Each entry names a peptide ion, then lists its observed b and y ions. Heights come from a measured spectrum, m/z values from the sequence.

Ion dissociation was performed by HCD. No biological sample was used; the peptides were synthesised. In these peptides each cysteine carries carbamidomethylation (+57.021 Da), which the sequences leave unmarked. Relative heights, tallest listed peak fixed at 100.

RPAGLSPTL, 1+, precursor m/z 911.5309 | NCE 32
233.150 13 y2
254.161 93 b2
325.198 19 b3
330.202 51 y3
382.220 20 b4
417.234 34 y4
495.304 50 b5
582.336 82 b6
755.430 91 y8
780.436 100 b8

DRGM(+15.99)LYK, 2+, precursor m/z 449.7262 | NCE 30
147.113 100 y1
310.176 19 y2
392.213 49 y6^2
476.192 32 b4
589.276 77 b5
752.340 32 b6

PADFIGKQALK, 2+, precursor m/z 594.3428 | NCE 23
147.113 39 y1
169.097 27 b2
260.197 13 y2
284.124 56 b3
331.234 11 y3
431.193 54 b4
452.784 3 y8^2
459.293 13 y4
464.748 9 b9^2
510.298 63 y9^2
521.290 8 b10^2
544.277 51 b5
545.816 46 y10^2
587.388 9 y5
601.298 3 b6
644.409 100 y6
729.393 9 b7
757.493 44 y7
857.452 4 b8
904.561 31 y8
928.489 20 b9
1019.588 40 y9
1041.573 53 b10
1090.625 19 y10

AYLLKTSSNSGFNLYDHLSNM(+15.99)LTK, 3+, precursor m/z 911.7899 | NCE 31
147.113 8 y1
235.108 76 b2
248.160 19 y2
348.192 100 b3
361.245 6 y3
461.276 16 b4
480.253 13 y8^2
508.280 4 y4
537.766 4 y9^2
589.371 4 b5
619.298 5 y10^2
622.323 4 y5
675.840 6 y11^2
690.419 12 b6
692.349 4 b13^2
709.355 18 y6
732.861 4 y12^2
748.891 5 b14^2
777.451 3 b7
806.395 2 y13^2
822.439 13 y7
834.906 5 y14^2
878.422 8 y15^2
935.444 4 y16^2
956.465 3 b17^2
959.498 14 y8
978.525 2 b9
978.960 6 y17^2
1013.007 3 b18^2
1022.476 16 y18^2
1056.523 4 b19^2
1073.000 33 y19^2
1074.525 17 y9
1113.545 4 b20^2
1122.579 6 b11
1137.047 18 y20^2
1193.589 9 y21^2
1237.588 14 y10
1250.131 2 y22^2
1269.647 3 b12
1350.672 4 y11
1383.690 4 b13
1464.715 4 y12
1496.774 2 b14
1774.865 2 b16

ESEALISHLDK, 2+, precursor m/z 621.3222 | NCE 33
147.113 38 y1
217.082 34 b2
262.140 16 y2
346.124 20 b3
375.224 21 y3
413.245 6 y7^2
417.162 13 b4
448.764 7 y8^2
512.283 22 y4
513.285 7 y9^2
530.246 11 b5
556.801 7 y10^2
599.315 100 y5
712.399 96 y6
730.362 5 b7
825.483 53 y7
867.421 6 b8
896.520 39 y8
1025.563 19 y9
1095.532 7 b10